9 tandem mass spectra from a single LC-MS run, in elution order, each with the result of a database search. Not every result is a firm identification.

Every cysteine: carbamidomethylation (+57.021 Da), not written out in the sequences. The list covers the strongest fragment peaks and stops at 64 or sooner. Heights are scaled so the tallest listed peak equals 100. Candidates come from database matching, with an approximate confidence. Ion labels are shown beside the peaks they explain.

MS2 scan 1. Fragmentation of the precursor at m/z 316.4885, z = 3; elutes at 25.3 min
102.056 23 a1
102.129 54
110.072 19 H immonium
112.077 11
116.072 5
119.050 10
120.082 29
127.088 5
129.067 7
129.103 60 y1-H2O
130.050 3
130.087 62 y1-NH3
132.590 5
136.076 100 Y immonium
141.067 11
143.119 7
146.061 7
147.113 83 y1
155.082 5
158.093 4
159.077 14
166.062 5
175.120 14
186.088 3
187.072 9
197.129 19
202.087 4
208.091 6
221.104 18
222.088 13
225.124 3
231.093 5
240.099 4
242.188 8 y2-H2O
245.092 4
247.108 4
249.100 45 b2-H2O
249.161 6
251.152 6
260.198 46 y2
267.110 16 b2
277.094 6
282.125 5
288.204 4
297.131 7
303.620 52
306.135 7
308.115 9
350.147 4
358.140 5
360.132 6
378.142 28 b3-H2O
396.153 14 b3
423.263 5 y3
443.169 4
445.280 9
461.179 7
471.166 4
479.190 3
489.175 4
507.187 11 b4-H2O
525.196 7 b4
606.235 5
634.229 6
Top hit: EHEEYLK - highly likely
Calculated mass: 946.4396 Da; Backbone bonds with an ion: 5 of 6

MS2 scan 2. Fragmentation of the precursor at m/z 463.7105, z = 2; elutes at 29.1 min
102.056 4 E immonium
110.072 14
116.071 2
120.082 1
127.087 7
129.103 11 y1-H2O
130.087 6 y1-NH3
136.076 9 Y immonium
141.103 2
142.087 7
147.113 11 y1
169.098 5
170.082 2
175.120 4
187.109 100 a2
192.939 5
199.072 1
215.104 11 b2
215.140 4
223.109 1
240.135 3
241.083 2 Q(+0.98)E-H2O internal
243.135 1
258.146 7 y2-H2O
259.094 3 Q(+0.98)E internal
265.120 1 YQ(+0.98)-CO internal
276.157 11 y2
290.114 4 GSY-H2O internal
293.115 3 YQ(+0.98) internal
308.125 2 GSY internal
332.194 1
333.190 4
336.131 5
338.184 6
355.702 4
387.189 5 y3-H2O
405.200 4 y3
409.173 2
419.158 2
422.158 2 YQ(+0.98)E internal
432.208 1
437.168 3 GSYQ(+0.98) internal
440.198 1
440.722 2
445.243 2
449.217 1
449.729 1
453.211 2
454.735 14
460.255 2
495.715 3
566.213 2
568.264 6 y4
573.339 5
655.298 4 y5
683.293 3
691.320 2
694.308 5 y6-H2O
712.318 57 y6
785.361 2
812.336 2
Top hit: DVGSYQ(+0.98)EK - almost certain
Calculated mass: 925.4029 Da; Backbone bonds with an ion: 6 of 7; Protein: Scavenger receptor cysteine-rich domain-containing protein DMBT1 (DMBT1, Q9UGM3)

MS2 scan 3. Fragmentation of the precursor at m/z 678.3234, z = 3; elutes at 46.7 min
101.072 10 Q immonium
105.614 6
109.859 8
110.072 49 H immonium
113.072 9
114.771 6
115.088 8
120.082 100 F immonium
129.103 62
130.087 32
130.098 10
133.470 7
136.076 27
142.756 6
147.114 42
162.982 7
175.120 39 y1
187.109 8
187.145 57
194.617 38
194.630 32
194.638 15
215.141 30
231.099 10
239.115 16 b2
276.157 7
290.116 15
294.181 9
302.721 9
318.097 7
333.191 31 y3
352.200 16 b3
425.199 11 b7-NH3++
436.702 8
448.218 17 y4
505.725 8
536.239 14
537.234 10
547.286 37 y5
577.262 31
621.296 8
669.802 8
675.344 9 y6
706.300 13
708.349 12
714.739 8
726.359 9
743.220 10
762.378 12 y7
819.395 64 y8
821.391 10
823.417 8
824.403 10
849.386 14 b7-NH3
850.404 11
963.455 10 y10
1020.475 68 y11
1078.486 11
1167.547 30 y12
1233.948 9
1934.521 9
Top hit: THLENN(+0.98)RFGGSGSQVDSAR - about even; THLEN(+0.98)NRFGGSGSQVDSAR - less likely; THLENNR(+0.98)FGGSGSQVDSAR - less likely
Protein: 26S proteasome non-ATPase regulatory subunit 2 (PSMD2, Q13200)

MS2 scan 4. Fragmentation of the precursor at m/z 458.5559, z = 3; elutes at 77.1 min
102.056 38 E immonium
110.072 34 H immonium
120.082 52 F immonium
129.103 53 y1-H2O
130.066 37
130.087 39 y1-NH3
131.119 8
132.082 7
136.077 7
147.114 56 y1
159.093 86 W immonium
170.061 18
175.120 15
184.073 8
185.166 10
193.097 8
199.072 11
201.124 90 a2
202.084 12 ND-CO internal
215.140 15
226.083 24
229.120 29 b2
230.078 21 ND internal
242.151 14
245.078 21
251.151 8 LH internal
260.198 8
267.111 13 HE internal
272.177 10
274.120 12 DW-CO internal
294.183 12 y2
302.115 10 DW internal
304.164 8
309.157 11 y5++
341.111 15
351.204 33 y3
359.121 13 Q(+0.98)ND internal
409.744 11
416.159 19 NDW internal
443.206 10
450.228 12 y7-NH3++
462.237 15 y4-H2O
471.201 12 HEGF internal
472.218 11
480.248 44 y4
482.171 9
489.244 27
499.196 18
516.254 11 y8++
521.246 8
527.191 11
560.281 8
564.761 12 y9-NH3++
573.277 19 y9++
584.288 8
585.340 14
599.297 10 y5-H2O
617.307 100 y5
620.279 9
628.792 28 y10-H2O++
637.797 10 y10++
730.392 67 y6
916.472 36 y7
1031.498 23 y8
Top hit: VQ(+0.98)NDWLHEGFK - almost certain
Calculated mass: 1372.6412 Da; Backbone bonds with an ion: 10 of 10; Protein: Guanylate-binding protein 6 (GBP6, Q6ZN66)

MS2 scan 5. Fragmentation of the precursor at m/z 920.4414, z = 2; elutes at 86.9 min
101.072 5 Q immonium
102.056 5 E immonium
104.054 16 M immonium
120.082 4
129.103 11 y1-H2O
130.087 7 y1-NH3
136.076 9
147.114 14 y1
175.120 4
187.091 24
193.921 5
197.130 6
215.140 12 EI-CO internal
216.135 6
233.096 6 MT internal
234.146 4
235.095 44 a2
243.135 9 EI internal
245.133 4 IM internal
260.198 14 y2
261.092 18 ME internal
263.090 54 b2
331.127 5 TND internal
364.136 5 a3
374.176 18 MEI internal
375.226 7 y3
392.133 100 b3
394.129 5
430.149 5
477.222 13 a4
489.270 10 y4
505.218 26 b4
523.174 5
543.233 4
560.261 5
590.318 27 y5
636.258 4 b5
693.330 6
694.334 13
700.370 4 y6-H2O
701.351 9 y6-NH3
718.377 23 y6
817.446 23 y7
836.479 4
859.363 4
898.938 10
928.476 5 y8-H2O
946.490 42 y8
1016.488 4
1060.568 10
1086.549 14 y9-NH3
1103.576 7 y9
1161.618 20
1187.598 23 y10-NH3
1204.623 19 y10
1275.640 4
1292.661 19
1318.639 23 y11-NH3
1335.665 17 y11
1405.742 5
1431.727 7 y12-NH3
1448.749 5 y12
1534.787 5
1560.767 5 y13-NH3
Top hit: MMEIMTR(+0.98)EVQTNDLK - almost certain
Calculated mass: 1838.8576 Da; Backbone bonds with an ion: 13 of 14; Protein: Small ribosomal subunit protein eS1 (RPS3A, P61247)

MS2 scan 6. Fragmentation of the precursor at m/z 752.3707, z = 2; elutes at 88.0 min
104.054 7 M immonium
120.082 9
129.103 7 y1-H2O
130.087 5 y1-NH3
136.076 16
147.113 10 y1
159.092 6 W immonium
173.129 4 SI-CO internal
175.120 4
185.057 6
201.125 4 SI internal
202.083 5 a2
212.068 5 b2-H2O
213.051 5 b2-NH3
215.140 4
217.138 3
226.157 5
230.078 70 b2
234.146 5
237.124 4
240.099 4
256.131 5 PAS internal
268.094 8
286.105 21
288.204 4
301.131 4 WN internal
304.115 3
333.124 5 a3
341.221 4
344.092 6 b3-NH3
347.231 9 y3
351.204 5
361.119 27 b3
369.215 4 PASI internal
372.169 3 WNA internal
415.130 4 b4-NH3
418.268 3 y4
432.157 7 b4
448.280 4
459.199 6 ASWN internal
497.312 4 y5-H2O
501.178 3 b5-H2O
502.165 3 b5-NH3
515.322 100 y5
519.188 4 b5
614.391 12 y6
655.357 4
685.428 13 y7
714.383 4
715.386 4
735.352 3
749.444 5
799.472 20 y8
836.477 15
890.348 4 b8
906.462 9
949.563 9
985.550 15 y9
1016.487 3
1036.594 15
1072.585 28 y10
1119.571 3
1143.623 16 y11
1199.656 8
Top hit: NN(+0.98)MASWNAVPASIK - more likely than not; N(+0.98)NMASWNAVPASIK - less likely
Protein: Transmembrane protease serine 11B (TMPRSS11B, Q86T26)

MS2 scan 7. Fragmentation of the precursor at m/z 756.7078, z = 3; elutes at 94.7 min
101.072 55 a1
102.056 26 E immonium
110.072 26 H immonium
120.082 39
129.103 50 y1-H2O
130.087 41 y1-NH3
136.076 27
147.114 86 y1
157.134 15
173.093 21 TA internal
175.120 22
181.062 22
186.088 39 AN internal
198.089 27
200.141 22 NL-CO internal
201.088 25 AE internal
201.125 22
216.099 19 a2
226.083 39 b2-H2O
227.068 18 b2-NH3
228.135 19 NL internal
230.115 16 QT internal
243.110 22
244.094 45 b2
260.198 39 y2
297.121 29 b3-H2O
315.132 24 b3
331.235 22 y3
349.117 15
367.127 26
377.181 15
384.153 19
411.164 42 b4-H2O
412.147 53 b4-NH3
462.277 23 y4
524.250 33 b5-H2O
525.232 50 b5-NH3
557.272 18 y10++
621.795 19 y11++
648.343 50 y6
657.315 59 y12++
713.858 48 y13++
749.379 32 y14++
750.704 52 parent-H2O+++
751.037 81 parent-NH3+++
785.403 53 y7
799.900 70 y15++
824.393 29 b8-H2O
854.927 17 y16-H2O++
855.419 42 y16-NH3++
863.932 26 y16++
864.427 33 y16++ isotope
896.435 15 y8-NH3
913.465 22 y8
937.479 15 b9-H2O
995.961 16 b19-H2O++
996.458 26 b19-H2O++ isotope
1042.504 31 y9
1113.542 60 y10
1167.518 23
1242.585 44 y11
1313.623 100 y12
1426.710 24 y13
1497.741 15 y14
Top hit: QN(+0.98)ANLQTAIAEAEQHGEMALK - more likely than not; Q(+0.98)NANLQTAIAEAEQHGEMALK - less likely
Protein: Keratin, type II cytoskeletal 3 (KRT3, P12035)

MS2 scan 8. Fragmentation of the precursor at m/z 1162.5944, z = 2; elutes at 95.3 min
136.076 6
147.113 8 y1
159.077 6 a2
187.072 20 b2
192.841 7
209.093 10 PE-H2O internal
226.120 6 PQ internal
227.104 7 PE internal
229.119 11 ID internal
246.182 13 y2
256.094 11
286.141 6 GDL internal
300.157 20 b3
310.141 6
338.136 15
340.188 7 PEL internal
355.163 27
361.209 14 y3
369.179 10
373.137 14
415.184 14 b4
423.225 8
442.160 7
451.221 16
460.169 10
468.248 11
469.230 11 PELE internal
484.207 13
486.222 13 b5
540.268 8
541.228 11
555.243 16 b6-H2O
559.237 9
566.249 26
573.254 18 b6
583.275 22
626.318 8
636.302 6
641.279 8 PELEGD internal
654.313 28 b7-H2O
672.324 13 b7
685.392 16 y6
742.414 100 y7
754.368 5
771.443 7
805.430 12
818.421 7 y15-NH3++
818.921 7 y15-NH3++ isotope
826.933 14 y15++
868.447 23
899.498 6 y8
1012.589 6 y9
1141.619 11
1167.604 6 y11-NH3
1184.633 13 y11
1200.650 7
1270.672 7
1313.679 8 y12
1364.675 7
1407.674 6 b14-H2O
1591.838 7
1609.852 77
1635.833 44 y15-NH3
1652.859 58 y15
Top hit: GEIDASVPELEGDLR(+0.98)GPQVDVK - highly likely
Calculated mass: 2323.1543 Da; Backbone bonds with an ion: 15 of 21; Protein: Neuroblast differentiation-associated protein AHNAK (AHNAK, Q09666)

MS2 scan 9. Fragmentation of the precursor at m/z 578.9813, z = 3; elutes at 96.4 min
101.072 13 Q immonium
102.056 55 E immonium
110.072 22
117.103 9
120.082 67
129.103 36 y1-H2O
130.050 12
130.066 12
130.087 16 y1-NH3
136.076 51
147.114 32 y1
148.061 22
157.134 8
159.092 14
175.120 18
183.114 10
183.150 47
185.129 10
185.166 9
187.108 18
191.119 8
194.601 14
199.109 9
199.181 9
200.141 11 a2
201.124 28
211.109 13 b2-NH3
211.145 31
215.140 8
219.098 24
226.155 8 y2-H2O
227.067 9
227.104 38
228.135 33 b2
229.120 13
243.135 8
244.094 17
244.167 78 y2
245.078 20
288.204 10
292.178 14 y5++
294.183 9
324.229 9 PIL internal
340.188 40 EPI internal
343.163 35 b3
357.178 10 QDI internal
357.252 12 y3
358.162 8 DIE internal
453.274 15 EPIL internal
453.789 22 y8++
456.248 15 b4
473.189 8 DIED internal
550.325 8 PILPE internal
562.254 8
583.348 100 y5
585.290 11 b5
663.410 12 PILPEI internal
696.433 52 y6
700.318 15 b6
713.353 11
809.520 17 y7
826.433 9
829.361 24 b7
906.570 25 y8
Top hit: VQDIEDEPILPEIPK - almost certain
Calculated mass: 1733.9087 Da; Backbone bonds with an ion: 12 of 14; Protein: Cytosolic phospholipase A2 epsilon (PLA2G4E, Q3MJ16)

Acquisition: The biological source of the sample is Homo sapiens. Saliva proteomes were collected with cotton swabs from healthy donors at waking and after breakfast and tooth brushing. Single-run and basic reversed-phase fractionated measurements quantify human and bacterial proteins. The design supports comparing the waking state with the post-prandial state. Sample details: material: saliva; clinical group: healthy; fraction: 4. Protease for the digest: trypsin. Fragmentation used: HCD.